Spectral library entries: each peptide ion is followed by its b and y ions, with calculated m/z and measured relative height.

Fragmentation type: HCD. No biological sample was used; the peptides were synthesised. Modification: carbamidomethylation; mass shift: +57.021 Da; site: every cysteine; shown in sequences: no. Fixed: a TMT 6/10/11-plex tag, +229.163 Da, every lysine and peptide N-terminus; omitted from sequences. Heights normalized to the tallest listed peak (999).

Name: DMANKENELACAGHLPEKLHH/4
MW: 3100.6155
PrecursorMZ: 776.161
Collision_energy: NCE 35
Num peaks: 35
136.078 28 y_3+++
156.077 958 y_1+
293.136 83 y_2+
345.197 264 b_1+
382.242 14 y_4++
476.238 55 b_2+
495.290 305 y_6++
509.791 97 b_5++
547.275 55 b_3+
551.832 69 y_7++
574.313 180 b_6++
620.362 42 y_8++
631.334 208 b_7++
648.872 14 y_9++
661.318 42 b_4+
667.329 222 b_14+++
695.356 125 y_16+++
695.855 763 b_8++
705.024 97 b_15+++
752.398 513 b_9++
763.478 83 y_4+
780.389 28 b_17+++
787.916 597 b_10++
867.931 458 b_11++
892.520 42 y_5+
899.475 97 b_18+++
903.450 319 b_12++
931.961 999 b_13++
937.170 69 b_19+++
978.010 28 y_15++
982.856 125 b_20+++
989.573 777 y_6+
1000.490 194 b_14++
1057.032 69 b_15++
1102.657 97 y_7+

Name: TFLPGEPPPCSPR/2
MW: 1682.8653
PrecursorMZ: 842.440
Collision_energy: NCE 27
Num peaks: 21
175.119 20 y_1+
272.172 50 y_2+
331.218 230 b_1+
359.204 30 y_3+
405.700 10 y_7++
478.286 440 b_2+
547.258 20 y_10++
591.370 989 b_3+
616.287 30 y_5+
688.423 20 b_4+
713.340 40 y_6+
745.445 40 b_5+
810.393 999 y_7+
874.487 699 b_6+
939.435 20 y_8+
971.540 40 b_7+
996.457 50 y_9+
1093.510 729 y_10+
1206.594 90 y_11+
1353.662 80 y_12+
1412.708 10 b_11+

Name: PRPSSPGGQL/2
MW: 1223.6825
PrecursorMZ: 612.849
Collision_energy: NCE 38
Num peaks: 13
132.102 100 y_1+
260.160 60 y_2+
377.724 120 b_5++
426.250 60 b_6++
454.761 170 b_7++
471.256 250 y_5+
483.272 240 b_8++
547.301 999 b_9++
742.373 50 y_8+
754.441 190 b_5+
908.515 160 b_7+
965.537 330 b_8+
1093.595 100 b_9+

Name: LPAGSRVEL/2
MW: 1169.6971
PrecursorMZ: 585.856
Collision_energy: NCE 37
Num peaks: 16
132.102 20 y_1+
261.145 10 y_2+
343.254 839 b_1+
406.253 180 b_6++
414.732 40 y_8++
440.307 20 b_2+
455.787 30 b_7++
511.344 90 b_3+
516.314 10 y_4+
520.309 160 b_8++
568.366 60 b_4+
603.346 10 y_5+
655.398 40 b_5+
660.367 40 y_6+
731.405 50 y_7+
828.457 999 y_8+

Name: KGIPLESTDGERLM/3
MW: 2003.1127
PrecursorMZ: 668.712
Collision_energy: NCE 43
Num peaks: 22
150.058 30 y_1+
263.142 60 y_2+
294.218 200 b_1++
322.728 999 b_2++
379.270 899 b_3++
419.243 210 y_3+
427.797 70 b_4++
484.339 160 b_5++
548.860 190 b_6++
587.428 260 b_1+
592.376 70 b_7++
605.308 999 y_5+
644.450 340 b_2+
700.414 100 b_9++
720.334 90 y_6+
728.924 50 b_10++
757.534 190 b_3+
821.382 60 y_7+
908.414 220 y_8+
1037.457 120 y_9+
1150.541 80 y_10+
1247.594 200 y_11+

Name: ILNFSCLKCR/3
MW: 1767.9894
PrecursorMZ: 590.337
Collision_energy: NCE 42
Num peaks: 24
175.119 460 y_1+
335.150 130 y_2+
343.254 909 b_1+
403.249 100 y_4++
456.338 470 b_2+
483.265 40 y_5++
526.781 40 y_6++
570.381 999 b_3+
600.315 120 y_7++
657.336 190 y_8++
692.407 50 y_3+
713.878 539 y_9++
717.450 250 b_4+
717.931 90 b_8++
797.946 250 b_9++
804.482 180 b_5+
805.492 140 y_4+
964.512 110 b_6+
965.522 110 y_5+
1052.554 130 y_6+
1077.596 40 b_7+
1199.623 80 y_7+
1313.666 90 y_8+
1426.750 50 y_9+

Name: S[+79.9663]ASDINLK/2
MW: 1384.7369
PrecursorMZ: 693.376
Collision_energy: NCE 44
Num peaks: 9
376.276 999 y_1+
397.169 110 b_1+
489.360 480 y_2+
603.403 410 y_3+
670.265 80 b_4+
716.487 310 y_4+
831.514 50 y_5+
918.546 60 y_6+
989.583 40 y_7+

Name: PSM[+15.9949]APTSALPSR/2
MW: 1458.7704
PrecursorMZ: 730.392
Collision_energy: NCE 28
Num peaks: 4
175.119 20 y_1+
359.204 10 y_3+
731.405 999 y_7+
828.457 20 y_8+

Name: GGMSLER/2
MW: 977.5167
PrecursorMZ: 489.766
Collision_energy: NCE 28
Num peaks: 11
175.119 999 y_1+
287.192 30 b_1+
304.162 20 y_2+
344.213 20 b_2+
417.246 20 y_3+
475.254 140 b_3+
504.278 40 y_4+
562.286 300 b_4+
675.370 340 b_5+
692.340 50 y_6+
804.412 639 b_6+

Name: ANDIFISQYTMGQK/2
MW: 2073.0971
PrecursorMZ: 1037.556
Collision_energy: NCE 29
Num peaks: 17
301.207 160 b_1+
376.276 290 y_1+
530.277 999 b_3+
561.356 280 y_3+
643.361 340 b_4+
692.396 160 y_4+
790.430 410 b_5+
793.444 230 y_5+
903.514 569 b_6+
956.507 290 y_6+
990.546 180 b_7+
1171.598 589 y_8+
1281.668 140 b_9+
1284.682 250 y_9+
1431.750 300 y_10+
1513.756 130 b_11+
1544.834 350 y_11+

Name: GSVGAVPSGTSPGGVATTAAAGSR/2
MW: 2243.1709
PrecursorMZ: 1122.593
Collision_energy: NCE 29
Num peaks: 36
287.192 30 b_1+
319.172 20 y_3+
374.224 50 b_2+
390.210 20 y_4+
461.247 20 y_5+
473.292 100 b_3+
530.314 70 b_4+
532.284 20 y_6+
601.351 410 b_5+
633.331 20 y_7+
700.419 839 b_6+
734.379 20 y_8+
772.887 50 y_18++
797.472 10 b_7+
805.416 30 y_9+
822.421 20 y_19++
884.504 40 b_8+
941.525 20 b_9+
961.506 10 y_11+
1042.573 50 b_10+
1115.580 160 y_13+
1129.605 80 b_11+
1202.612 70 y_14+
1303.660 30 y_15+
1340.701 10 b_14+
1360.682 50 y_16+
1439.769 30 b_15+
1447.714 40 y_17+
1510.806 20 b_16+
1544.766 999 y_18+
1643.835 90 y_19+
1714.872 30 y_20+
1771.893 100 y_21+
1854.976 10 b_20+
1870.962 20 y_22+
1957.994 10 y_23+